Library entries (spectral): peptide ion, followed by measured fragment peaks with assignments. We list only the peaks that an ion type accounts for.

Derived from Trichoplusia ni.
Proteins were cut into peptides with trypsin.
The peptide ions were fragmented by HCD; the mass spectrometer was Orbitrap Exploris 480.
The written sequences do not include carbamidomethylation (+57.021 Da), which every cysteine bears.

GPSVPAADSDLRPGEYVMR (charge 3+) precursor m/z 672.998
[838.91:1000] "y15++"
[560.80:338] "y9++"
[224.10:165] "b3-H2O"
[242.12:161] "b3"
[661.84:142] "y11++"
[127.09:125] "a2"
[155.08:107] "b2"
[790.39:100] "y14++"
[323.18:90] "b4-H2O"
[175.12:78] "y1"
[851.42:73] "y7"
[830.40:49] "y15-NH3++"
[568.30:48] "y4"
Estimated confidence: 99%

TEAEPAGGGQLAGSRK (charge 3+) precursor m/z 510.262
[549.81:1000] "y12++"
[231.10:543] "b2"
[203.10:533] "a2"
[930.52:337] "y10"
[518.31:275] "y5"
[1001.56:214] "y11"
[302.14:194] "b3"
[447.27:173] "y4"
[141.10:159] "internal-PA-CO"
[501.28:153] "y11++"
[169.10:137] "internal-PA"
[631.39:126] "y6"
[201.09:126] "internal-EA"
[465.76:118] "y10++"
[1098.61:116] "y12"
[605.32:115] "y13-H2O++"
[173.09:96] "internal-EA-CO"
[873.50:89] "y9"
[816.47:70] "y8"
[541.30:70] "y12-NH3++"
[468.22:68] "internal-PAGGGQ"
[226.12:53] "internal-PAG"
[431.18:46] "b4"
[759.45:45] "y7"
[649.85:44] "y14++"
[284.13:40] "b3-H2O"
[540.80:40] "y12-H2O++"
[213.09:39] "b2-H2O"
[913.49:29] "y10-NH3"
[183.08:27] "internal-EA-H2O"
[283.14:25] "internal-PAGG"
[303.22:24] "y2"
[437.25:23] "y9++"
[984.53:21] "y11-NH3"
[129.10:21] "y1-H2O"
[186.09:20] "internal-GQ"
[614.33:20] "y13++"
[298.14:19] "internal-AEP"
[300.13:17] "internal-GGGQ"
[413.17:17] "b4-H2O"
[243.11:16] "internal-GGQ"
[403.18:16] "a4"
[390.25:15] "y3"
[408.74:14] "y8++"
[209.09:14] "internal-EP-H2O"
[147.11:14] "y1"
[898.40:13] "b10"
[227.10:13] "internal-EP"
[340.17:13] "internal-PAGGG"
[1081.58:12] "y12-NH3"
[158.09:11] "internal-GQ-CO"
[500.30:11] "y5-H2O"
[172.07:11] "internal-GGG"
Estimated confidence: 99%

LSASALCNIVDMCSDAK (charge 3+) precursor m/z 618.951
[826.31:1000] "y7"
[925.38:875] "y8"
[711.29:360] "y6"
[133.04:289] "Imm-C(cam)"
[817.39:236] "b8"
[580.24:221] "y5"
[412.22:184] "b5-H2O"
[420.21:175] "y4"
[173.13:159] "a2"
[275.08:151] "internal-CN"
[333.18:139] "y3"
[363.10:133] "internal-CSD"
[200.14:127] "y2-H2O"
[430.23:127] "b5"
[254.15:119] "b3-H2O"
[799.38:119] "b8-H2O"
[543.32:117] "b6"
[201.13:115] "b2"
[272.16:113] "b3"
[218.15:113] "y2"
[183.11:111] "b2-H2O"
[525.31:110] "b6-H2O"
[147.11:92] "y1"
[345.09:86] "internal-CSD-H2O"
[388.17:84] "internal-LCN"
[1152.52:83] "y10"
[703.35:71] "b7"
[130.09:63] "y1-NH3"
Estimated confidence: 99%

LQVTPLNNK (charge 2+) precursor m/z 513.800
[585.34:1000] "y5"
[242.15:846] "b2"
[686.39:416] "y6"
[785.46:402] "y7"
[375.20:255] "y3"
[225.12:247] "b2-NH3"
[568.31:187] "y5-NH3"
[129.10:184] "y1-H2O"
[896.49:146] "y8-NH3"
[171.11:125] "internal-TP-CO"
[448.26:119] "y8-H2O++"
[325.19:115] "internal-PLN"
[488.29:106] "y4"
[358.17:96] "y3-NH3"
[201.12:88] "internal-VT"
[261.16:82] "y2"
[668.38:78] "y6-H2O"
[293.17:77] "y5++"
[228.14:69] "internal-QV"
[341.22:67] "b3"
[200.14:66] "internal-QV-CO"
[439.23:59] "internal-PLNN"
[669.37:59] "y6-NH3"
[214.16:59] "a2"
[183.11:59] "internal-VT-H2O"
[211.15:56] "internal-PL"
[767.45:46] "y7-H2O"
[183.15:39] "internal-PL-CO"
[147.11:33] "y1"
[343.70:32] "y6++"
[913.51:29] "y8"
[199.11:25] "internal-TP"
[173.13:24] "internal-VT-CO"
[426.24:22] "internal-QVTP"
[424.26:22] "b4-H2O"
[471.26:22] "y4-NH3"
[312.19:21] "internal-TPL"
[130.09:19] "y1-NH3"
Estimated confidence: 99%

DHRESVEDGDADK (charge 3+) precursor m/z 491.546
[313.14:1000] "b5++"
[505.23:938] "y5"
[129.10:906] "y1-H2O"
[147.11:905] "y1"
[625.27:832] "b5"
[620.26:814] "y6"
[749.30:748] "y7"
[304.13:633] "b5-H2O++"
[130.09:608] "y1-NH3"
[570.74:582] "b10++"
[262.14:574] "y2"
[427.20:541] "b7++"
[333.18:484] "y3"
[253.10:452] "b2"
[724.34:445] "b6"
[610.78:412] "y11++"
[484.71:337] "b8++"
[269.62:326] "b4++"
[362.68:303] "b6++"
[510.25:293] "internal-HRES"
[448.21:253] "y4"
[607.26:229] "b5-H2O"
[225.10:227] "a2"
[513.22:217] "b9++"
[418.19:207] "b7-H2O++"
[731.29:205] "y7-H2O"
[288.09:191] "internal-DGD"
[359.12:167] "internal-DGDA"
[353.67:150] "b6-H2O++"
[1140.46:138] "b10"
[504.22:135] "b9-H2O++"
[706.33:126] "b6-H2O"
Estimated confidence: 99%